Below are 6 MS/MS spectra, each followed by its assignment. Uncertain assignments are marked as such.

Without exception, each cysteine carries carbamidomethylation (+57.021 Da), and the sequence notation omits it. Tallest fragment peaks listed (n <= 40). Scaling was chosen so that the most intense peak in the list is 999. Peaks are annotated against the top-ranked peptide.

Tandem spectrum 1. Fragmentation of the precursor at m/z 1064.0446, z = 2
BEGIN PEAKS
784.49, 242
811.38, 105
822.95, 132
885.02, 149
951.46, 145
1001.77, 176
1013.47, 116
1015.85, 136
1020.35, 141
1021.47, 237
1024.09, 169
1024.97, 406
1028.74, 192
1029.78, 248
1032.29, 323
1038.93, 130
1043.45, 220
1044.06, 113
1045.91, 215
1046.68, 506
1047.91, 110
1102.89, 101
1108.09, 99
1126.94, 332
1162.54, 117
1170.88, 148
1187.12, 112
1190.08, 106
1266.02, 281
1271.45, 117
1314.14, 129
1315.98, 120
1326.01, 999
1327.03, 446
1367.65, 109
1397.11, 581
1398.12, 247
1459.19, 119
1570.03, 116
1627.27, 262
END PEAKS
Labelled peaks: 1001.77 y9; 1326.01 y12; 1397.11 y13; 1627.27 y15; 1126.94 b10; 784.49 b7-18; 1327.03 y12 iso1; 1398.12 y13 iso1
Peptide call: EELETEAPNINESAVQLIK
How sure: strong
Not ruled out: none found
Share of listed intensity explained: 38%
Bonds covered: 4 of 18
Order taken from the database: E1-E4, T5-E6, P8-I10, N11-K19

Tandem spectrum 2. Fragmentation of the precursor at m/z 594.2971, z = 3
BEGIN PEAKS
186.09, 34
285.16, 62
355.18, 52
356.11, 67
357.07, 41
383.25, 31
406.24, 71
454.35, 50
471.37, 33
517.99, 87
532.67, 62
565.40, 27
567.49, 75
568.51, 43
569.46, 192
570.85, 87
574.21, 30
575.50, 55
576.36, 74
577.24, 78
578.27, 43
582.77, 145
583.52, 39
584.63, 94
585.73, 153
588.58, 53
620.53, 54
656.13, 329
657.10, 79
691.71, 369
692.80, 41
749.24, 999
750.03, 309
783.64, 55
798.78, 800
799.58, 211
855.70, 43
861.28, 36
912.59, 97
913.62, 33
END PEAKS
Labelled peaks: 517.99 y9(2+); 656.13 y11(2+); 691.71 y12(2+); 749.24 y13(2+); 798.78 y14(2+); 855.70 y15(2+); 186.09 b2; 285.16 b3; 471.37 b5; 383.25 b4-17; 570.85 y15(3+) or b11-18(2+)
Peptide call: ANVDAIYPADKESPYK
How sure: strong
Not ruled out: none found
Share of listed intensity explained: 55%
Bonds covered: 6 of 15
Order taken from the database: I6-Y7, P8-K16

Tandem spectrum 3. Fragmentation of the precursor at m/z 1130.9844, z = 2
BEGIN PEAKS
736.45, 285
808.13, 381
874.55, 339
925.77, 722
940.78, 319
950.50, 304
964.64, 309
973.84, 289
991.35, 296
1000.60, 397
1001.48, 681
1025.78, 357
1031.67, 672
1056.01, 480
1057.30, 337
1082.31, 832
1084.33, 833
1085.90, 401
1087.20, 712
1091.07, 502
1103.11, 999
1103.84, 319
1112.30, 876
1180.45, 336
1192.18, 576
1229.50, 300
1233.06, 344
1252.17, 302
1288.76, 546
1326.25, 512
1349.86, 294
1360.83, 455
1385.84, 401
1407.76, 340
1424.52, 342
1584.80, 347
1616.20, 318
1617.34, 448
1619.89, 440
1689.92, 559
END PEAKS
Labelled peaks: 874.55 y8; 973.84 y9; 1360.83 y12; 1689.92 y15; 1288.76 b13; 736.45 y13-18(2+)
Peptide call: AEGAGGEAEEEEEVDETGVEPK
How sure: weak
Not ruled out: none found

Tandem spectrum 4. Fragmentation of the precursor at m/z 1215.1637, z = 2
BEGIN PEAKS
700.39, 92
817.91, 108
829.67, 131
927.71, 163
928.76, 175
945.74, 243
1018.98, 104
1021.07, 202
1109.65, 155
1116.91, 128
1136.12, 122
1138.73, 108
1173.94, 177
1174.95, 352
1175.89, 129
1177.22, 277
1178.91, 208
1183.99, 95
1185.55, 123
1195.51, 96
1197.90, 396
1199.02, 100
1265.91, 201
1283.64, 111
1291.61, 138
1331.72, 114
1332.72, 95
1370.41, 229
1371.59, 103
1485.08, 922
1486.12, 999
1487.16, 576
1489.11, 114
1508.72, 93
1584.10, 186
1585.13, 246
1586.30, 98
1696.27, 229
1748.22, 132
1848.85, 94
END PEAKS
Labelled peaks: 1116.91 y11; 1173.94 y12; 1485.08 y15; 1584.10 y16; 945.74 b9; 927.71 b9-18; 928.76 b9-17; 829.67 y9 or b8-17; 1486.12 y15 iso1
Peptide call: VLNAALTYVPTLGWTEAAIAAGAR
How sure: strong
Not ruled out: none found
Share of listed intensity explained: 37%
Bonds covered: 4 of 23
Order taken from the database: V1-Y8, P10-L12, W14-R24

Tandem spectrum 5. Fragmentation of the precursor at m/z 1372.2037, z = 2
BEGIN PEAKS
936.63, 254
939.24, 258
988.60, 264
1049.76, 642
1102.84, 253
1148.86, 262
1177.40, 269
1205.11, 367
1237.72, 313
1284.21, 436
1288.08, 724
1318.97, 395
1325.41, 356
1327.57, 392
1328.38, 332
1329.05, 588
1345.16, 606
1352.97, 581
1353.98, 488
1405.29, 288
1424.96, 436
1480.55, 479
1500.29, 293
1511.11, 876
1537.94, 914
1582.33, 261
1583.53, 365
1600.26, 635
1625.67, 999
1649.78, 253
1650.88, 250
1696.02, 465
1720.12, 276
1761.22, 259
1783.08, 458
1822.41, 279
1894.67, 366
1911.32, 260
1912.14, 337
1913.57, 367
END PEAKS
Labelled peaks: 1049.76 y9; 1148.86 y10; 1352.97 y12; 1511.11 y14; 1102.84 b11-18; 1911.32 y18 or b19; 1353.98 y12 iso1
Peptide call: ASELVYVAEGTISAGFVDTNNVLFAR
How sure: weak
Not ruled out: none found

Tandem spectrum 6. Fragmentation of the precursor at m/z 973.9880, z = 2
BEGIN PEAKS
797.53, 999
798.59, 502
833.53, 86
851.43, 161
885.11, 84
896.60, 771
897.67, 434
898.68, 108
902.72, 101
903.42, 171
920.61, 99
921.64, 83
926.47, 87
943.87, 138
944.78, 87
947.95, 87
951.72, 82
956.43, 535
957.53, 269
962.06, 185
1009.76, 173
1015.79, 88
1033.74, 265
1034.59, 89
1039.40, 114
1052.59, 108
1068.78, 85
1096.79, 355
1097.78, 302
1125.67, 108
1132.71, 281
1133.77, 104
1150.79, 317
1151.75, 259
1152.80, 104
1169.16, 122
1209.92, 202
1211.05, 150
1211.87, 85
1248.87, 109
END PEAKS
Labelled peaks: 797.53 y6; 896.60 y7; 1009.76 y8; 1096.79 y9; 1209.92 y10; 851.43 b7; 1150.79 b10; 833.53 b7-18; 920.61 b8-18; 1033.74 b9-18; 1132.71 b10-18; 798.59 y6 iso1; 897.67 y7 iso1; 1034.59 b9-18 iso1; 1097.78 y9 iso1; 1133.77 b10-18 iso1; 1151.75 b10 iso1; 1211.05 y10 iso1
Peptide call: AYETSWLSIVPWGFYK
How sure: strong
Not ruled out: none found
Share of listed intensity explained: 65%
Bonds covered: 5 of 15
Organism: Selaginella moellendorffii
Order taken from the database: A1-W6, P11-K16

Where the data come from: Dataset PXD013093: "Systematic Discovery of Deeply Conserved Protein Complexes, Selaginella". The sample originates from Selaginella moellendorffii. Digestion enzyme: trypsin. The spectra were recorded on Orbitrap Fusion Lumos. MS2 resolution: low (0.5 m/z tolerance).